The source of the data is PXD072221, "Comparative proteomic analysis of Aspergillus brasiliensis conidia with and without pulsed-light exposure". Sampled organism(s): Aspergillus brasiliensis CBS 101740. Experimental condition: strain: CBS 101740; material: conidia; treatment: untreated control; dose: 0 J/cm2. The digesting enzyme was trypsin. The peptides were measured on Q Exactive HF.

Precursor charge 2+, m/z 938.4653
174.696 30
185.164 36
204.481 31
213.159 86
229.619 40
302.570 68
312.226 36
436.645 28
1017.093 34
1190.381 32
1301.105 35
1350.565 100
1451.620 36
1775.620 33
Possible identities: {"VIVITGDNQNTAESVC[+57.0215]R": 0.90}
Molecular formula: C76H130N24O29S; Mass error: +0.2 ppm; Bond coverage: 4 of 16; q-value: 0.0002; Measured neutral mass: 1874.916 Da
Marked peaks: 1350.565 [y12+] | 213.159 [b2+] | 312.226 [b3+] | 1451.620 [y13+] | 185.164 [a2+]